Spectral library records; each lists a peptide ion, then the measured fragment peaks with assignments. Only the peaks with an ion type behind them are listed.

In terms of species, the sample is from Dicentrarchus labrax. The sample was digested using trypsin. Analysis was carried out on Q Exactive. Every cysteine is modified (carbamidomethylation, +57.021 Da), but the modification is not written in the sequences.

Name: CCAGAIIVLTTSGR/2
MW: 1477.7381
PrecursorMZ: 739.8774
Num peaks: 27
133.043 31 a1
158.093 8 y1-NH3
175.119 22 y1
185.165 14 int IV-CO
213.160 15 int IV
242.150 8 int GAI
289.096 10 int CAG
290.132 10 int TTS
293.074 11 a2
321.069 35 b2
360.133 16 int CAGA
392.105 26 b3
449.127 16 b4
492.170 16 a5
520.165 19 b5
521.269 28 y5
605.254 9 a6
633.246 12 b6
634.352 37 y6
730.872 9 p-H2O++
733.418 46 y7
846.503 100 y8
959.589 55 y9
1030.620 22 y10
1087.645 45 y11
1158.682 41 y12
1160.576 11 b11
Estimated probability: 99%

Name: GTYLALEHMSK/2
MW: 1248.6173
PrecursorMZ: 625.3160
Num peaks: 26
102.055 3 E immonium
110.072 10 H immonium
129.102 15 y1-H2O
130.086 5 y1-NH3
131.081 4 a2
136.076 100 Y immonium
141.066 4 b2-H2O
147.113 8 y1
159.076 7 b2
234.144 4 y2
249.159 9 int YL-CO
269.106 6 int HM
277.154 4 int YL
304.129 36 b3-H2O
322.139 9 b3
365.185 9 y3
398.149 3 int EHM
451.228 11 int ALEH
484.230 4 y4-H2O
502.241 15 y4
631.287 14 y5
744.370 13 y6
797.399 5 y7-H2O
815.407 31 y7
928.489 14 y8
1091.562 4 y9
Estimated probability: 99%

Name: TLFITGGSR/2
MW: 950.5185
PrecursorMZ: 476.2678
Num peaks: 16
74.061 7 a1
86.097 73 L/I immonium
120.081 31 F immonium
158.092 2 y1-NH3
175.119 8 y1
187.144 100 a2
215.139 39 b2
233.165 19 int LF-CO
261.160 7 int LF
359.167 2 y4-NH3
362.207 9 b3
376.194 12 y4
457.277 3 b4-H2O
460.215 2 y5-NH3
590.325 20 y6
737.394 29 y7
Estimated probability: 95%

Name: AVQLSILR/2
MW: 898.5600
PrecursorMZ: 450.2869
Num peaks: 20
72.081 76 V immonium
84.045 22 Q-NH3 immonium
86.097 76 L/I immonium
101.071 37 Q immonium
143.118 100 a2
158.092 5 y1-NH3
171.113 35 b2
173.128 18 int LS-CO
175.119 31 y1
201.123 11 int LS
271.176 7 a3
288.203 21 y2
299.171 11 b3
356.229 19 y6-H2O++
401.286 6 y3
488.318 42 y4
601.402 37 y5
711.449 5 y6-H2O
712.434 8 y6-NH3
729.461 25 y6
Estimated probability: 99%